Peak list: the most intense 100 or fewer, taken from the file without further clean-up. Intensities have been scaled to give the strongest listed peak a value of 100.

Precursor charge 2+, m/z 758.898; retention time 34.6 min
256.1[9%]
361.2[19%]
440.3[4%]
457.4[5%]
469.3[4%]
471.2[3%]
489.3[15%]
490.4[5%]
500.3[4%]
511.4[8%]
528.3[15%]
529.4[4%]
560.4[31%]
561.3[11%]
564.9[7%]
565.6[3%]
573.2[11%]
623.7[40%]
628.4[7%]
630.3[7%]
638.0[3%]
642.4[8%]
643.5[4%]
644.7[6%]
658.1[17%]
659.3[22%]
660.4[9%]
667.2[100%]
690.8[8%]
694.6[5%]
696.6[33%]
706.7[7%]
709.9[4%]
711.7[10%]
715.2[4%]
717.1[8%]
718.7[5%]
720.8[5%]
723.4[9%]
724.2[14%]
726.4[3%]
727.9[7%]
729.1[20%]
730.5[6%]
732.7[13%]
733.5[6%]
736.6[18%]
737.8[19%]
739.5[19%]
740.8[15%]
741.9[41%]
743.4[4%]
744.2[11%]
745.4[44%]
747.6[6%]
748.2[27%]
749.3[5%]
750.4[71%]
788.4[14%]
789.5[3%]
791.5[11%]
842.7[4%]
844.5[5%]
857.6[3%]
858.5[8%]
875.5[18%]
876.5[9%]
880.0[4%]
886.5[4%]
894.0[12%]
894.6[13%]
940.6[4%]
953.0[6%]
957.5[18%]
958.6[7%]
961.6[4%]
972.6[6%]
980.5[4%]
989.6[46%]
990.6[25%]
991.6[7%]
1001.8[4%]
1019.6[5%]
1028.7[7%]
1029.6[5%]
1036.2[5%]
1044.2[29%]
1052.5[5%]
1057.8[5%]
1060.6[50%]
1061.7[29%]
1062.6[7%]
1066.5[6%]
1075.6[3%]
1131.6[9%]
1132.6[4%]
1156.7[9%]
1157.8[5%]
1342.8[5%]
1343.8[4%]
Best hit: ALSK[Carbamidomethyl]ANSEVAQWR, highly likely, 85%
Explained intensity: 52%
Cleavages seen: 12 of 12
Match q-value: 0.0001
Neutral mass: 1515.781 Da
Order not shown by the fragments: none
Ions assigned:
y2: 361.2
y3: 489.3
y4: 560.4
y5: 659.3
y6: 788.4
y7: 875.5
y8: 989.6
y9: 1060.6
y10²⁺: 623.7
y11²⁺: 667.2
y12²⁺: 723.4
b4: 457.4
b5: 528.3
b6: 642.4
b8: 858.5
b9: 957.5
b10: 1028.7
b11: 1156.7
b12: 1342.8
y3-H2O: 471.2
b4-NH3: 440.3
b5-NH3: 511.4
b9-NH3: 940.6
a5: 500.3
precursor-H2O²⁺: 750.4
y3 isotope: 490.4
b5 isotope: 529.4
y4 isotope: 561.3
b6 isotope: 643.5
y5 isotope: 660.4
y6 isotope: 789.5
y7 isotope: 876.5
b9 isotope: 958.6
y8 isotope: 990.6
b10 isotope: 1029.6
y9 isotope: 1061.7
b11 isotope: 1157.8
b12 isotope: 1343.8

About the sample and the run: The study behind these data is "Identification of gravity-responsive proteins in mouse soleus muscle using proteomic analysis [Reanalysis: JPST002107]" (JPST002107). Sample from Mus musculus. The sample: strain: C57BL/6J; material: soleus muscle; treatment: hindlimb unloading. The protein sample was treated with trypsin for digestion. Spectrometer: LTQ Orbitrap Elite. MS2 resolution: low (0.5 m/z tolerance).